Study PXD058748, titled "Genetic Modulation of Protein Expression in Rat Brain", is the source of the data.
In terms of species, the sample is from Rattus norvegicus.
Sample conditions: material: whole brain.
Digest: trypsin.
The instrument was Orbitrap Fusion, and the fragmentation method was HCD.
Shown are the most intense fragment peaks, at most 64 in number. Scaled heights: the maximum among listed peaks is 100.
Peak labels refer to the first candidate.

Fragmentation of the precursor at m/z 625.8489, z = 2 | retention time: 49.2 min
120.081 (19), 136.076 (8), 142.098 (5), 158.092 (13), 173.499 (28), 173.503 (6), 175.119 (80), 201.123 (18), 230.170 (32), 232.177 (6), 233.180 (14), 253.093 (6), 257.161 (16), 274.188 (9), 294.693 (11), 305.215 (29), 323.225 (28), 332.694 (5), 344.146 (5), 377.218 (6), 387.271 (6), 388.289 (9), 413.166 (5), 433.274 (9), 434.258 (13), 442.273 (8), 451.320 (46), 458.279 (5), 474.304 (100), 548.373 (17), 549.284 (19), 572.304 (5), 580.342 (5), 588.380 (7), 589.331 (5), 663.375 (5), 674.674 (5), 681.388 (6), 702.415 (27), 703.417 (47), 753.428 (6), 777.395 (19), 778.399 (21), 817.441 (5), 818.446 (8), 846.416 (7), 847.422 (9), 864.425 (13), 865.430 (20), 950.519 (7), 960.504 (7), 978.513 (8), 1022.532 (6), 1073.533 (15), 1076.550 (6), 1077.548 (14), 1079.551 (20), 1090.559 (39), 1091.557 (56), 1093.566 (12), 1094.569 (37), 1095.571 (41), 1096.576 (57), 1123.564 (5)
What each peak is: 175.12 is y1+, 274.19 is y2+, 387.27 is y3+, 474.30 is y4+, 589.33 is y5+, 702.42 is y6+, 817.44 is y7+, 434.26 is b1+, 549.28 is b2+, 777.40 is b4+, 864.43 is b5+, 158.09 is y1-NH3+, 257.16 is y2-NH3+, 572.30 is y5-NH3+, 846.42 is b5-H2O+, 344.15 is DLD internal, 305.22 is whole tag
Peptide candidates:
1. [TMTpro]-EDLDSLVR (prob. 99%)
Modified residues: a TMTpro tag on the N-terminus
Elemental formula: C47[13C]7H92N12[15N]2O19
Precursor mass error: -0.5 ppm
Share of listed intensity explained: 33%
Bond coverage: 7 of 7
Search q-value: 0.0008
Species: Rattus norvegicus
Order not fixed by the main ion series: none